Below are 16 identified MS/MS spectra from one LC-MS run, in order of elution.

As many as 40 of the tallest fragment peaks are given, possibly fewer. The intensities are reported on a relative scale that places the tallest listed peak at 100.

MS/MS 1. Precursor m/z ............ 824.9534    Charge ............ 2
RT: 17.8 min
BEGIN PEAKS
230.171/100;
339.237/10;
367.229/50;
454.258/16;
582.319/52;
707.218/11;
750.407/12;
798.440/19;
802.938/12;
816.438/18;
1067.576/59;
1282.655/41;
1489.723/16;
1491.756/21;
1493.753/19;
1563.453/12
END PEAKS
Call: [TMT6plex]-HSQPATPTPLQSR [90%]
Marked peaks: {"a1": 339.237, "b1": 367.229, "b2": 454.258, "b3": 582.319, "b5": 750.407, "y7": 798.440, "precursor-NH3++": 816.438, "y10": 1067.576, "y12": 1282.655}

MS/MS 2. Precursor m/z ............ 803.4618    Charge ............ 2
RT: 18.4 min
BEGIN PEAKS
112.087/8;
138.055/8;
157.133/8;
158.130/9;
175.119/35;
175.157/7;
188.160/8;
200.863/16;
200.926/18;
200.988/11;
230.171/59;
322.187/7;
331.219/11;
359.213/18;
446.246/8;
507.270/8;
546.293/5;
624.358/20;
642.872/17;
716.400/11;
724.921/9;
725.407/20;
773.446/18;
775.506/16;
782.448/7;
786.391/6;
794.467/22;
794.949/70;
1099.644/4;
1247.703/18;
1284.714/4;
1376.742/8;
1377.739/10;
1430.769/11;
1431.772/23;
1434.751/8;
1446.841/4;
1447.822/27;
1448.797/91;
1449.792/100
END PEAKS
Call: [TMT6plex]-ESK[TMT6plex]PAQGQFR [95%]
Marked peaks: {"immonium R-NH3": 112.087, "y1": 175.119, "intact tag": 230.171, "y2": 322.187, "a1": 331.219, "b1": 359.213, "b2": 446.246, "y4": 507.270, "y9++": 624.358, "b8++": 642.872, "b9++": 716.400, "a3": 775.506, "y7-NH3": 786.391, "precursor-H2O++": 794.467, "precursor-NH3++": 794.949, "b6": 1099.644, "y9": 1247.703, "b8": 1284.714, "b9": 1431.772}

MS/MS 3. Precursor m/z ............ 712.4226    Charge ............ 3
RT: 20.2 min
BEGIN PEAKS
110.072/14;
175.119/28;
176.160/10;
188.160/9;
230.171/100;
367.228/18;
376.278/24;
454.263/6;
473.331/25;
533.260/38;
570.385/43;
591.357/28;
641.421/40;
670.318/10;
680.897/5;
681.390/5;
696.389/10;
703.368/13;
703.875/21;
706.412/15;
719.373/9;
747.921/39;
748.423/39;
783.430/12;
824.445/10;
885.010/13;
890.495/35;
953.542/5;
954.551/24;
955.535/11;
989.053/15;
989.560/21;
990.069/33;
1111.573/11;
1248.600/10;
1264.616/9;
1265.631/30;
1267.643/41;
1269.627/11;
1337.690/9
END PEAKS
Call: [TMT6plex]-HSLEQK[TMT6plex]PTDAPPK[TMT6plex] [99%]
Marked peaks: {"immonium H": 110.072, "intact tag": 230.171, "b1": 367.228, "y1": 376.278, "b2": 454.263, "y2": 473.331, "y3": 570.385, "b6++": 591.357, "y4": 641.421, "b4": 696.389, "precursor-H2O+++": 706.412, "b9++": 747.921, "b9++ isotope": 748.423, "b10++": 783.430, "b5": 824.445, "y12++": 885.010, "y7": 954.551}
Probably mixed in: [TMT6plex]-MGDHLTNLHR (2+, m/z 711.88): y1 175.119, b3 533.260, b4 670.318, y7 890.495, b8 1111.573

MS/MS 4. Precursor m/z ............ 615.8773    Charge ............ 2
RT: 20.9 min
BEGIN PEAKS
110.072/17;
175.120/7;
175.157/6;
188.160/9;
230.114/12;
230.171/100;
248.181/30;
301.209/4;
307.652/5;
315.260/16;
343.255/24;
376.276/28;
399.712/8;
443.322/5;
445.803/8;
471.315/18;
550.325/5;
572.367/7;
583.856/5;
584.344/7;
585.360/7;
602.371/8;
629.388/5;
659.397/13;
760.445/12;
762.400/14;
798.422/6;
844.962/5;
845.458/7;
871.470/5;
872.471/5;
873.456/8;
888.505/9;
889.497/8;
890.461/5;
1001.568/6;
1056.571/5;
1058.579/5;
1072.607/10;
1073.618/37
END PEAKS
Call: [TMT6plex]-LQTGPEK[TMT6plex] [99%]
Marked peaks: {"intact tag": 230.171, "a1": 315.260, "b1": 343.255, "y1": 376.276, "a2": 443.322, "b2": 471.315, "b3": 572.367, "y3": 602.371, "b4": 629.388, "y4": 659.397, "y5": 760.445, "y6-NH3": 871.470, "y6-NH3 isotope": 872.471, "y6": 888.505}

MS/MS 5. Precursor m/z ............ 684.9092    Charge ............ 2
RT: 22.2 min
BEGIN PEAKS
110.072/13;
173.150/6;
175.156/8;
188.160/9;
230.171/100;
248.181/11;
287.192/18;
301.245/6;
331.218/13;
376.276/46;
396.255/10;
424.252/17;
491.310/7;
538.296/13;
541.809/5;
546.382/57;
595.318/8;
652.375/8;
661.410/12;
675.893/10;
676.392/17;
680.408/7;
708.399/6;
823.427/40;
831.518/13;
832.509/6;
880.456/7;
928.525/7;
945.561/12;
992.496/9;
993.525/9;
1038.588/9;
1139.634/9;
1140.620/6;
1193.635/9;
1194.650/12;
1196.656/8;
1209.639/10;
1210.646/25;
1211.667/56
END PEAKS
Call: [TMT6plex]-GHNGLDGLK[TMT6plex] [90%]
Marked peaks: {"immonium H": 110.072, "intact tag": 230.171, "b1": 287.192, "y1": 376.276, "a2": 396.255, "b2": 424.252, "b3": 538.296, "y8++": 541.809, "y3": 546.382, "b4": 595.318, "y4": 661.410, "precursor-H2O++": 675.893, "precursor-NH3++": 676.392, "a5": 680.408, "b5": 708.399, "b6": 823.427, "y6": 831.518, "b7": 880.456, "y7-NH3": 928.525, "y7": 945.561, "b8": 993.525}

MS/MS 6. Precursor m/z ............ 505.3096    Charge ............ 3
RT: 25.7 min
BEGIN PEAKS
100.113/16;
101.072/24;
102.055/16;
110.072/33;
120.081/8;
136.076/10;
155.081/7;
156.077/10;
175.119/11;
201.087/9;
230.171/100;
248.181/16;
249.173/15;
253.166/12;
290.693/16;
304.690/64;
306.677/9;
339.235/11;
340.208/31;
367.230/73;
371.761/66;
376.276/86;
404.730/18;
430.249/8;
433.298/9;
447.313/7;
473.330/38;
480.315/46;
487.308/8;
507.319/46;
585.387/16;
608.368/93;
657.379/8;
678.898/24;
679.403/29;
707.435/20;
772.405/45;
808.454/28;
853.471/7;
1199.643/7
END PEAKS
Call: [TMT6plex]-AELNDIRPK[TMT6plex] [99%]
Marked peaks: {"immonium E": 102.055, "intact tag": 230.171, "y4++": 371.761, "y1": 376.276, "b2": 430.249, "y2": 473.330, "b4": 657.379, "b5": 772.405}

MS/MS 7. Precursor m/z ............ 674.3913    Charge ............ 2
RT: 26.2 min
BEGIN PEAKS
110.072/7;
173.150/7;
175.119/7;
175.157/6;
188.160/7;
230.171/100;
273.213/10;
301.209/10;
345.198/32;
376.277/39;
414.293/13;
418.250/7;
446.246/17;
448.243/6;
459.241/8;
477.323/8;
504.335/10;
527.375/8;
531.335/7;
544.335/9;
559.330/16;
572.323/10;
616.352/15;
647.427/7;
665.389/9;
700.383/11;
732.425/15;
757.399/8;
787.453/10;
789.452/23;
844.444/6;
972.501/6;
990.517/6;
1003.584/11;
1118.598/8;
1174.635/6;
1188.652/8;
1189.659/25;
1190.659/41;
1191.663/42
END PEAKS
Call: [TMT6plex]-DTLGPMQK[TMT6plex] [99%]
Marked peaks: {"intact tag": 230.171, "b1": 345.198, "y1": 376.277, "a2": 418.250, "b2": 446.246, "y2": 504.335, "a3": 531.335, "b3": 559.330, "b4": 616.352, "precursor-H2O++": 665.389, "y4": 732.425, "y5": 789.452, "b6": 844.444, "b7": 972.501, "y7": 1003.584}

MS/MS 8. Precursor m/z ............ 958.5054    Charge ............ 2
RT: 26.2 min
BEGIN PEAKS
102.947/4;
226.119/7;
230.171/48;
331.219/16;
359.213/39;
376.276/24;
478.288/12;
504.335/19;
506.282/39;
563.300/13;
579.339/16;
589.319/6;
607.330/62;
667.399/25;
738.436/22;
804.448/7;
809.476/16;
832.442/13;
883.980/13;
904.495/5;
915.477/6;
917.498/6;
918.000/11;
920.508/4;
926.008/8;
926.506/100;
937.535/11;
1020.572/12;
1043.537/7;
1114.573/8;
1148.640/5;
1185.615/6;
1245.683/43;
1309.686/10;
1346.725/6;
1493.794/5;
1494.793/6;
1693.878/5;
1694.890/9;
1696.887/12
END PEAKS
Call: [TMT6plex]-EFTPQM[Oxidation]QAAYQK[TMT6plex] [99%]
Marked peaks: {"internal PQ": 226.119, "intact tag": 230.171, "a1": 331.219, "b1": 359.213, "y1": 376.276, "a2": 478.288, "y2": 504.335, "b2": 506.282, "a3": 579.339, "b3-H2O": 589.319, "b3": 607.330, "y3": 667.399, "y4": 738.436, "a5": 804.448, "y5": 809.476, "b5": 832.442, "b6-CH4SO": 915.477, "y6-NH3": 920.508, "precursor-CH4SO++": 926.506, "y6": 937.535, "y7-CH4SO": 1020.572, "b7-CH4SO": 1043.537, "b8-CH4SO": 1114.573, "b9-CH4SO": 1185.615, "y9-CH4SO": 1245.683, "y9": 1309.686, "y10-CH4SO": 1346.725, "y11-CH4SO": 1493.794, "y11-CH4SO isotope": 1494.793}

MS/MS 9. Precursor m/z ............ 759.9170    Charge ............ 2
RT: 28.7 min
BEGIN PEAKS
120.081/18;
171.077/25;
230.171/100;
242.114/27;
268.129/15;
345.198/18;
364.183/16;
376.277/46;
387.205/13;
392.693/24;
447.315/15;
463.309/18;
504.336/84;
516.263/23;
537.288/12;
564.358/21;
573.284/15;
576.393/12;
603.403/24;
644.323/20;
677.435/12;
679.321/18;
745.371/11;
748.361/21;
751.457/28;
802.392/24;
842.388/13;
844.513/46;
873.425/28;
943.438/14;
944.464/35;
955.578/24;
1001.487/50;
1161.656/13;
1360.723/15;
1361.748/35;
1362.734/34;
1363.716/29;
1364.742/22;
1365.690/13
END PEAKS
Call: [TMT6plex]-DGYNYTLSK[TMT6plex] [98%]
Marked peaks: {"intact tag": 230.171, "b1": 345.198, "y1": 376.277, "y2": 463.309, "a3": 537.288, "y3": 576.393, "y4": 677.435, "b4": 679.321, "b5": 842.388, "b6": 943.438}

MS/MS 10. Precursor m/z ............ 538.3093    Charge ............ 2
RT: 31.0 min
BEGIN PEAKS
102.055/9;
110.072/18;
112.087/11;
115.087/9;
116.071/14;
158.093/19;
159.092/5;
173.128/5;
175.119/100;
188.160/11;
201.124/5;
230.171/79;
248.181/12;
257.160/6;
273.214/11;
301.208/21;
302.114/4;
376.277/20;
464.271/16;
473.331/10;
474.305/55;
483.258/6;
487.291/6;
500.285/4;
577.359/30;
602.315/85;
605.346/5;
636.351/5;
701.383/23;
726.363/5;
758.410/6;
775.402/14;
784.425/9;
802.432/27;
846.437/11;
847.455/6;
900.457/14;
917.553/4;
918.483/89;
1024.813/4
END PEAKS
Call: [TMT6plex]-AWDVTVR [99%]
Marked peaks: {"immonium R-NH3": 112.087, "y1-NH3": 158.093, "immonium W": 159.092, "internal VT-CO": 173.128, "y1": 175.119, "internal VT": 201.124, "intact tag": 230.171, "y2-NH3": 257.160, "a1": 273.214, "b1": 301.208, "internal WD": 302.114, "y4": 474.305, "b2": 487.291, "b3": 602.315, "b4": 701.383, "b5-H2O": 784.425, "b5": 802.432}

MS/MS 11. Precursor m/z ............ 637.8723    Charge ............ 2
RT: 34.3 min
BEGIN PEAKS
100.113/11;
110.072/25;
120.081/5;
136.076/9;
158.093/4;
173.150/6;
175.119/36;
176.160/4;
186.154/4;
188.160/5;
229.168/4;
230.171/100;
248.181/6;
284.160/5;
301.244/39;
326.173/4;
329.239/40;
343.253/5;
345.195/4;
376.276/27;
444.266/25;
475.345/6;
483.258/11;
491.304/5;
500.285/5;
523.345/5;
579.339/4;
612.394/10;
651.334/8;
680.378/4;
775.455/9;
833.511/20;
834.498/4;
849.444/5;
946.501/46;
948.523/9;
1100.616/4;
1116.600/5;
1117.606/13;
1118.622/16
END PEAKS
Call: [TMT6plex]-VPSVYPLDR [99%]
Marked peaks: {"immonium Y": 136.076, "y1-NH3": 158.093, "y1": 175.119, "intact tag": 230.171, "internal PSV": 284.160, "a1": 301.244, "internal PLD": 326.173, "b1": 329.239, "y4-NH3": 483.258, "y4": 500.285, "b4": 612.394, "b5": 775.455, "y7": 849.444, "y8": 946.501, "b8": 1100.616}

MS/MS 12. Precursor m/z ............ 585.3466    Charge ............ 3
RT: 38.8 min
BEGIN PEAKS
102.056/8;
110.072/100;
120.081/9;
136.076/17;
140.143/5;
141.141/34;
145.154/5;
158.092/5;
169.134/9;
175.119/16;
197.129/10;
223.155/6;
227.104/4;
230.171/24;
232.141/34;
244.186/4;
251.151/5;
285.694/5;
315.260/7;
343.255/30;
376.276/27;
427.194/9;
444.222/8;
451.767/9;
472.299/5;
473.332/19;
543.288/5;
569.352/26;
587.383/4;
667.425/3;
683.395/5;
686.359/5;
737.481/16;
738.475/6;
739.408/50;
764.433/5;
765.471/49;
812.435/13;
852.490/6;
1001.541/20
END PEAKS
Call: [TMT6plex]-IPEPVHLPVVPDGR [99%]
Marked peaks: {"immonium E": 102.056, "immonium H": 110.072, "y1-NH3": 158.092, "internal PV-CO": 169.134, "y1": 175.119, "internal PV": 197.129, "internal HL-CO": 223.155, "internal PE": 227.104, "intact tag": 230.171, "y2": 232.141, "internal HL": 251.151, "a1": 315.260, "b1": 343.255, "y4-NH3": 427.194, "y4": 444.222, "b6++": 451.767, "y5": 543.288, "b3": 569.352, "a5": 737.481, "y7": 739.408, "b5": 765.471, "y8": 852.490}

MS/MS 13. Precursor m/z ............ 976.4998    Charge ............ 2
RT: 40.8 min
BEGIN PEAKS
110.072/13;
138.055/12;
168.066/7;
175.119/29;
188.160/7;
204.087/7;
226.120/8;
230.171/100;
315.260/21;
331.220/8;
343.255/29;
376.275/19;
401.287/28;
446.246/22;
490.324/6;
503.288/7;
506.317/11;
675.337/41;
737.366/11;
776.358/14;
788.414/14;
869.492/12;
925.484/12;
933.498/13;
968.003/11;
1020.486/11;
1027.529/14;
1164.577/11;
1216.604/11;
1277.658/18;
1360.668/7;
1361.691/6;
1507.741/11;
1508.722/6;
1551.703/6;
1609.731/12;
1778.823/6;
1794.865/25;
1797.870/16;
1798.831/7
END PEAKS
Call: [TMT6plex]-IC[Carbamidomethyl]GDIHGQYYDLLR [99%]
Marked peaks: {"immonium H": 110.072, "y1": 175.119, "intact tag": 230.171, "a1": 315.260, "b1": 343.255, "y3": 401.287, "b2": 503.288, "b4": 675.337, "b11++": 776.358, "b5": 788.414, "b6": 925.484, "precursor-NH3++": 968.003, "y8": 1027.529, "y9": 1164.577, "y10": 1277.658, "b11": 1551.703, "y13": 1609.731}

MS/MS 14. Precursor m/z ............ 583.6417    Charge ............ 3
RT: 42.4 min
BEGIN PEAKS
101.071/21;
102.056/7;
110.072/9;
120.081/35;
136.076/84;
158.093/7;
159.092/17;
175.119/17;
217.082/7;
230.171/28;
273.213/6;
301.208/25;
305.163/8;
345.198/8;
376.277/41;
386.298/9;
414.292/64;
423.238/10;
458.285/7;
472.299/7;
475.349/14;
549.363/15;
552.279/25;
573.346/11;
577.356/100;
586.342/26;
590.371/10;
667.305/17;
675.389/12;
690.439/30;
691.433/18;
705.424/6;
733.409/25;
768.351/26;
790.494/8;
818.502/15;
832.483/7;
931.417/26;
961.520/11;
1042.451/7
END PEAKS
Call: [TMT6plex]-ALYLQYTDETFR [99%]
Marked peaks: {"immonium Q": 101.071, "immonium E": 102.056, "immonium F": 120.081, "immonium Y": 136.076, "y1-NH3": 158.093, "y1": 175.119, "internal TD": 217.082, "intact tag": 230.171, "a1": 273.213, "b1": 301.208, "y2-NH3": 305.163, "a2": 386.298, "b2": 414.292, "y3": 423.238, "a3": 549.363, "y4": 552.279, "b3": 577.356, "y5": 667.305, "b4": 690.439, "y6": 768.351, "b5": 818.502, "y7": 931.417, "y8-NH3": 1042.451}

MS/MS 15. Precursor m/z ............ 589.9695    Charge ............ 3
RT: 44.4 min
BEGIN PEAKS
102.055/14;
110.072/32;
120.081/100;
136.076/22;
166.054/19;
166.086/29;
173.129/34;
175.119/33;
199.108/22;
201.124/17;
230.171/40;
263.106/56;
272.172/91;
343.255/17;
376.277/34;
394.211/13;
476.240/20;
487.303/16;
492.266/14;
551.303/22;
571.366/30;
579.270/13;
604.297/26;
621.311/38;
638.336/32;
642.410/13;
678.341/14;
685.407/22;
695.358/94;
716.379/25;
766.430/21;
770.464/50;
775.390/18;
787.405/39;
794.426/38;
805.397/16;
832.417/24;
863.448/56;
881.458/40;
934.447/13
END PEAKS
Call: [TMT6plex]-MDQLSSDFQALQR [90%]
Marked peaks: {"immonium F": 120.081, "y1": 175.119, "intact tag": 230.171, "b2": 476.240, "y4": 487.303, "b3": 604.297}

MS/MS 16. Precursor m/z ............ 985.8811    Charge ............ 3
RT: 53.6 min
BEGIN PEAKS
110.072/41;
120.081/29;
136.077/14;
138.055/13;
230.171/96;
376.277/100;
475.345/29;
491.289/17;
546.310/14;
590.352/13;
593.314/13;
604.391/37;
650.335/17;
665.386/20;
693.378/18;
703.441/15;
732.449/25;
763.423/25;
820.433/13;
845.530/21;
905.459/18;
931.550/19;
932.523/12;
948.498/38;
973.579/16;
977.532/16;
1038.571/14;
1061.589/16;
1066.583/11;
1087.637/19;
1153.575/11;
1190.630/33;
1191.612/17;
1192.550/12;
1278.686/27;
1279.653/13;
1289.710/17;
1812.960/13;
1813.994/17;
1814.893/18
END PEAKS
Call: [TMT6plex]-SFEGLGQLEVLTLDHNQLQEVK[TMT6plex] [99%]
Marked peaks: {"immonium H": 110.072, "immonium F": 120.081, "intact tag": 230.171, "y1": 376.277, "y2": 475.345, "b3": 593.314, "y3": 604.391, "b4": 650.335, "y4": 732.449, "b5": 763.423, "b6": 820.433, "y5": 845.530, "b7": 948.498, "y6": 973.579, "b8": 1061.589, "y7": 1087.637, "b9": 1190.630, "b10": 1289.710}

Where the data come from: Species of origin: Homo sapiens. The sample: run type: fraction series; material: synovial tissue; mixed groups: rheumatoid arthritis pools and osteoarthritis pools; extract: high pH reversed-phase peptide fraction. The digest was prepared with trypsin. MS instrument: Q Exactive | fragmentation: HCD.